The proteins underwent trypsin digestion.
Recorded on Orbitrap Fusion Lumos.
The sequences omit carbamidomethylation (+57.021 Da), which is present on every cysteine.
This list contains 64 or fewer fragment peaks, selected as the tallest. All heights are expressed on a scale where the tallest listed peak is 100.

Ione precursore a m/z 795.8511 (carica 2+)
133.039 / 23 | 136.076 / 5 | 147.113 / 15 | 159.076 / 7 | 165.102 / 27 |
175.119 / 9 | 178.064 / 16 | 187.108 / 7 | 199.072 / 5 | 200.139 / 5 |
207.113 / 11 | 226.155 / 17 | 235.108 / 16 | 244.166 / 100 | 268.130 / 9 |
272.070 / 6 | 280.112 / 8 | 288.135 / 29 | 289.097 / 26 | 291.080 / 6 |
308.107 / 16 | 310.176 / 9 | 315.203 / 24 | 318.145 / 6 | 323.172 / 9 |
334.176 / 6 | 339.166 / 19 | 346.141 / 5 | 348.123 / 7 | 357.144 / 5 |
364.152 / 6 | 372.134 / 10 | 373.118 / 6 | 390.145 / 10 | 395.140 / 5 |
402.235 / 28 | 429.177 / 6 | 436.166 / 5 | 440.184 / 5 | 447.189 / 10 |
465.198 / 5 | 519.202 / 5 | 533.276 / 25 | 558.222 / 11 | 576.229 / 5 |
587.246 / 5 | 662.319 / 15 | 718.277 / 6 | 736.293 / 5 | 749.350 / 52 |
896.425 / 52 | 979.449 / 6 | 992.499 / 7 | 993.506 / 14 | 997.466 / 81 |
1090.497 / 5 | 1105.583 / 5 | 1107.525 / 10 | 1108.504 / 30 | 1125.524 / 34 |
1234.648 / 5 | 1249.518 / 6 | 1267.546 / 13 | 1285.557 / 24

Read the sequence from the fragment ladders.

The precursor is at m/z 795.8511, its charge is 2+, and its neutral mass is 1589.688 Da.

The y series goes from the C-terminus, and its starting value is water plus a proton (19.018):
y1 147.113: +128.095 = K
y2 244.166: +97.053 = P
y3 315.203: +71.037 = A
y4 402.235: +87.032 = S
y5 533.276: +131.041 = M
y6 662.319: +129.043 = E
y7 749.350: +87.031 = S
y8 896.425: +147.075 = F
y9 997.466: +101.041 = T
y10 1125.524: +128.058 = Q
y11 1285.557: +160.033 = C(+57.02)
The gap from the last y ion to the whole peptide (MH+) is 305.14, which corresponds to a stretch of undetermined residues

From these steps alone: [gap 305.14]CQTFSEMSAPK.

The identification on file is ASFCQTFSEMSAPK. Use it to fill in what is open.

- ASF: calculated 305.138, observed 305.14
Its calculated mass is 1589.685 Da, and the precursor gives 1589.688.

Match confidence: near certain, 99%
Peaks accounted for: [(147.113, "y1"), (159.076, "b2"), (207.113, "int. SF-CO"), (226.155, "y2-H2O"), (235.108, "int. SF"), (244.166, "y2"), (280.112, "int. FC-CO"), (288.135, "b3-H2O"), (289.097, "int. CQ"), (308.107, "int. FC"), (315.203, "y3"), (346.141, "int. FSE-H2O"), (348.123, "int. SEM"), (364.152, "int. FSE"), (372.134, "int. CQT-H2O"), (390.145, "int. CQT"), (395.140, "int. SFC"), (402.235, "y4"), (436.166, "int. FCQ"), (465.198, "int. TFSE"), (533.276, "y5"), (576.229, "b5-H2O"), (662.319, "y6"), (749.350, "y7"), (896.425, "y8"), (979.449, "y9-H2O"), (997.466, "y9"), (1107.525, "y10-H2O"), (1108.504, "y10-NH3"), (1125.524, "y10"), (1267.546, "y11-H2O"), (1285.557, "y11")]